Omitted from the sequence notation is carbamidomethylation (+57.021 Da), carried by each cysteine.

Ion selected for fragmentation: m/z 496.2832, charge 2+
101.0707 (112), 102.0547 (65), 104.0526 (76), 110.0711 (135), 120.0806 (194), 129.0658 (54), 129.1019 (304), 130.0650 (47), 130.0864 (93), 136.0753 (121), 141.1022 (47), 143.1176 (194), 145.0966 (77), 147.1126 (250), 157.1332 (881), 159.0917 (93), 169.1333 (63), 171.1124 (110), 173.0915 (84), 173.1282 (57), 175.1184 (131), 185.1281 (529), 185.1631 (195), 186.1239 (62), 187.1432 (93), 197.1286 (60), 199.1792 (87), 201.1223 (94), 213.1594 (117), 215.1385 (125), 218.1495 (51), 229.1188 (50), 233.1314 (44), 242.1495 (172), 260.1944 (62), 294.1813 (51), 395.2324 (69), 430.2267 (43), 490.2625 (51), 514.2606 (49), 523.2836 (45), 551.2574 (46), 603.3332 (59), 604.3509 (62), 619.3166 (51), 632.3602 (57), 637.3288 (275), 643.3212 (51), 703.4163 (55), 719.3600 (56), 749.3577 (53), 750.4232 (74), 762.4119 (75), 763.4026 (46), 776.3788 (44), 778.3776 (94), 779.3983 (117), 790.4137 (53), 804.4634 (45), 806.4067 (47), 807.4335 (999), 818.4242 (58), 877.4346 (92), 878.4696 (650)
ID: LAGLNQTFK (99%)
Mods: none | Mass error: +2.0 ppm | Bonds covered: 8 of 8 | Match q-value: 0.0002 | Neutral mass: 990.552 Da
Annotation:
* 101.0707 = immonium Q
* 120.0806 = immonium F
* 129.0658 = internal AG
* 129.1019 = y1-H2O
* 130.0864 = y1-NH3
* 143.1176 = internal GL-CO
* 147.1126 = y1
* 157.1332 = a2
* 171.1124 = internal GL
* 185.1281 = b2
* 242.1495 = b3
* 294.1813 = y2
* 395.2324 = y3
* 523.2836 = y4
* 619.3166 = y5-H2O
* 637.3288 = y5
* 790.4137 = y7-NH3
* 807.4335 = y7
* 878.4696 = y8

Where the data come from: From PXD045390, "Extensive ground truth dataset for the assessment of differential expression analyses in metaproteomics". FASP (pure cultures, matrix 1) or S-Trap (matrices 2, 3) lysis and tryptic digestion, C18 desalting; peptides mixed at defined ratios; 1 µg on 75 cm C18 nanoLC, 140 min gradient, Orbitrap Exploris 480 DDA top15. Enzymatic digestion was performed using trypsin. Run on Orbitrap Exploris 480, fragmented with HCD.